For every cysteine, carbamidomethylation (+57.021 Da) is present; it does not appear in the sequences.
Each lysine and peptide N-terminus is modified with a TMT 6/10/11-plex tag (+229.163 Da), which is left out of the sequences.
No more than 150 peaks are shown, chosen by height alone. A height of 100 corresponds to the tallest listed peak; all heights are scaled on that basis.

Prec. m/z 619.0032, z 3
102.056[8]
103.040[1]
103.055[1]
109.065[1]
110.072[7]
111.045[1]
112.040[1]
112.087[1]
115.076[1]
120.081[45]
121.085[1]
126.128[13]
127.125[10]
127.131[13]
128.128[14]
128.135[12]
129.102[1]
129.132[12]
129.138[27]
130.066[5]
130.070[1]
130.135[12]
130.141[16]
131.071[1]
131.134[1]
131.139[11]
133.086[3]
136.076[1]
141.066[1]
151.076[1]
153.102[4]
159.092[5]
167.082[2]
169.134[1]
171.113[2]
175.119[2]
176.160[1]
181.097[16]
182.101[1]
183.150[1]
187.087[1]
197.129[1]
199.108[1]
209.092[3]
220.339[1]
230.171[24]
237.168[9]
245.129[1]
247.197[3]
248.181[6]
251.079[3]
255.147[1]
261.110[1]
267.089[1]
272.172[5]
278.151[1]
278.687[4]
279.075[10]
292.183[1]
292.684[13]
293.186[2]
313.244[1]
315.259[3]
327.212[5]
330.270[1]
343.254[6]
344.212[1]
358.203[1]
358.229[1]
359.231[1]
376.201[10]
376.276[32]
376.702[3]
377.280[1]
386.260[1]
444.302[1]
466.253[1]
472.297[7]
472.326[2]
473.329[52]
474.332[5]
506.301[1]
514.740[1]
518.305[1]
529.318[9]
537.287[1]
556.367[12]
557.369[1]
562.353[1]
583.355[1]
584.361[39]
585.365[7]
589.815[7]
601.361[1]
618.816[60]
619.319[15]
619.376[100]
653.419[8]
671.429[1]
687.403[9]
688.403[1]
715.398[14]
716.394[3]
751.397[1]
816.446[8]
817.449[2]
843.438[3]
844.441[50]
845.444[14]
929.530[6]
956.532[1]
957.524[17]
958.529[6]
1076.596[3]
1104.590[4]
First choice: LEGWELFPT[Phospho]PK
Est. probability: 99%
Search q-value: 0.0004
From protein: NADH dehydrogenase [ubiquinone] 1 alpha subcomplex subunit 11 (Ndufa11, Q9D8B4)
Location: 130-140
Organism: Mus musculus
Order not shown by the fragments: P8-T9
Peaks accounted for:
- imm. E, 102.056
- imm. F, 120.081
- imm. F+i, 121.085
- tag reporter, 126.128
- tag reporter, 127.125
- tag reporter, 127.131
- tag reporter, 128.128
- tag reporter, 128.135
- tag reporter, 129.132
- tag reporter, 129.138
- tag reporter, 130.135
- tag reporter, 130.141
- tag reporter, 131.134
- tag reporter, 131.139
- imm. W, 159.092
- cleaved tag, 230.171
- y2^2, 237.168
- FP internal, 245.129
- PT[Phospho]-28 internal, 251.079
- y3-98^2, 278.687
- PT[Phospho] internal, 279.075
- a1, 315.259
- y4-98^2, 327.212
- b1, 343.254
- y4^2, 376.201
- y1, 376.276
- y4^2+i, 376.702
- y1+i, 377.280
- a2, 444.302
- b2, 472.297
- y2, 473.329
- y2+i, 474.332
- b3, 529.318
- y3-98, 556.367
- y3-98+i, 557.369
- y4-98, 653.419
- a4, 687.403
- a4+i, 688.403
- b4, 715.398
- y4, 751.397
- a5, 816.446
- a5+i, 817.449
- b5, 844.441
- b5+i, 845.444
- a6, 929.530
- b6, 957.524
- b6+i, 958.529
- a7, 1076.596
- b7, 1104.590

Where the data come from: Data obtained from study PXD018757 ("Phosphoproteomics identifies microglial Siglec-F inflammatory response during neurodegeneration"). Material from Mus musculus was analysed. Sample conditions: method: TMT labelled, phosphopeptide enrichment, LC-MS/MS. Protease: trypsin. Ion dissociation was performed by HCD.